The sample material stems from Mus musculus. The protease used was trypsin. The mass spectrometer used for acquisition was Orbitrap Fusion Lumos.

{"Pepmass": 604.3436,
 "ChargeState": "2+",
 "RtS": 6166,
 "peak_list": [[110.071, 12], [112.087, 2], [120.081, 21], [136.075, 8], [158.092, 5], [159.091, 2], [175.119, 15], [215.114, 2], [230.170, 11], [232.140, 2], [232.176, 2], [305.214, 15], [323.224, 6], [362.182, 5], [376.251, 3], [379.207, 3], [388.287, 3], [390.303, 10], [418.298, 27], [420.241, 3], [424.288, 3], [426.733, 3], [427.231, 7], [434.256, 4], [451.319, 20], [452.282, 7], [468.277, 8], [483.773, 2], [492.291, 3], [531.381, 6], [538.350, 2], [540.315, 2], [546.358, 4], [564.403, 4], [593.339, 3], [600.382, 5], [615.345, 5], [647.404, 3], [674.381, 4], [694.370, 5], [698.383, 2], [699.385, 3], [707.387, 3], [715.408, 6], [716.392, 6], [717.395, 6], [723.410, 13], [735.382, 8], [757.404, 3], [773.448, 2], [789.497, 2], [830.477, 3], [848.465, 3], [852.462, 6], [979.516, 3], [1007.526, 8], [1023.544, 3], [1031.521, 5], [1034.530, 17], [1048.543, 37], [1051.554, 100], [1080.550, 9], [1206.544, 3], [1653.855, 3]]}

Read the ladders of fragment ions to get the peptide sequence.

Precursor: m/z 604.3436; charge: 2+; neutral mass: 1206.673 Da.

y ladder from the C-terminus, baseline water + proton = 19.018:
y1 175.119: +156.101 = R
y2 232.140: +57.021 = G
y3 379.207: +147.067 = F
y4 492.291: +113.084 = L/I
y5 593.339: +101.048 = T
Last y -> MH+ (whole peptide): 614.34 = a mass that would fit F + Y, after taking off the terminal +304.21

Starting from a proton (1.007), the b series reads from the N-terminus:
b1 452.282: +451.275 = F with the terminal +304.21
b2 615.345: +163.063 = Y
b3 716.392: +101.047 = T

So the match is (+304.21)-FYTLFGR, and its mass works out to 1206.672 Da. Telling L from I takes more than these masses.

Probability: 0.99
Fragment annotation:
112.087,imm(R-NH3)
120.081,imm(F)
136.075,imm(Y)
158.092,y(1)-NH3
175.119,y(1)
215.114,y(2)-NH3
232.140,y(2)
305.214,cleaved tag
362.182,y(3)-NH3
379.207,y(3)
424.288,a(1)
452.282,b(1)
492.291,y(4)
593.339,y(5)
615.345,b(2)
698.383,b(3)-H2O
716.392,b(3)